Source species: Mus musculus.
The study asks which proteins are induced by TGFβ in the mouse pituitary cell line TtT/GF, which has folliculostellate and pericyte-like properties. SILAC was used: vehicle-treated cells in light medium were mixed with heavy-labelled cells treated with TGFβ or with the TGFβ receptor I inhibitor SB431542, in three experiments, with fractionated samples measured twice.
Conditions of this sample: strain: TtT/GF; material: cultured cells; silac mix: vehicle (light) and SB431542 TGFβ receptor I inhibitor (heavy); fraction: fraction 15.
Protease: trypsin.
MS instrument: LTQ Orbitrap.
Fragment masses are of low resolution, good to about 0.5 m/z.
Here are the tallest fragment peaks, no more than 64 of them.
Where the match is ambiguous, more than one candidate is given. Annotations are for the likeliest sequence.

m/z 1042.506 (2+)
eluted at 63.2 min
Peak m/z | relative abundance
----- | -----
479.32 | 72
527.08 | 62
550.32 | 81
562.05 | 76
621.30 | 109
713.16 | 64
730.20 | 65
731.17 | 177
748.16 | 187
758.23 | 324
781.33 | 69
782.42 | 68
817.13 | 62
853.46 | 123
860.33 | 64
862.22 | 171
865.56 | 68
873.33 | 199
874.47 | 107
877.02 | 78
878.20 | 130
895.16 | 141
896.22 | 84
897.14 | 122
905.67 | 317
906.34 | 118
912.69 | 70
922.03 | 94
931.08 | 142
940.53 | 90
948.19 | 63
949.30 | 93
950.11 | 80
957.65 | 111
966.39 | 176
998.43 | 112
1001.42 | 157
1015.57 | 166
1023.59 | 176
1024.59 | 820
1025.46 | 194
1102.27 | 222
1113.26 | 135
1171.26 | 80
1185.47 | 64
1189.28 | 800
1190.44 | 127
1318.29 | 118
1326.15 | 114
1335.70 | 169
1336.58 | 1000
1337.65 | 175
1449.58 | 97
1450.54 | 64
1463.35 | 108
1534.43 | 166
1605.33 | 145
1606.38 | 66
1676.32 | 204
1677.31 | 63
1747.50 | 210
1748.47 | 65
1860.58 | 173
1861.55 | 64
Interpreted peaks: 479.32 = y5 | 550.32 = y6 | 621.30 = y7 | 758.23 = y8 | 873.33 = y9 | 1001.42 = y10 | 1102.27 = y11 | 1189.28 = y12 | 1336.58 = y13 | 1449.58 = y14 | 862.22 = y16(2+) | 905.67 = y17(2+) | 949.30 = y18(2+) | 748.16 = b6 | 895.16 = b7 | 1326.15 = b11 | 1463.35 = b12 | 1534.43 = b13 | 1605.33 = b14 | 1676.32 = b15 | 1747.50 = b16 | 1860.58 = b17 | 966.39 = b18(2+) | 730.20 = b6-18 | 731.17 = b6-17 | 877.02 = b7-18 | 878.20 = b7-17 | 874.47 = y9 M+1 | 896.22 = b7 M+1 | 1190.44 = y12 M+1 | 1337.65 = y13 M+1 | 1450.54 = y14 M+1 | 1606.38 = b14 M+1 | 1677.31 = b15 M+1 | 1748.47 = b16 M+1 | 1861.55 = b17 M+1
Top candidate: WSSC[Carbamidomethyl]NIFSTQDHAAAAIAK[Label:13C(6)]
Posterior probability: 0.99
Chemical formula: C84[13C]6H136N26O29S
Monoisotopic mass: 2082.9889 Da
Intensity explained: 65%
Bond coverage: 17 of 18
Order not fixed by the main ion series: C4-N5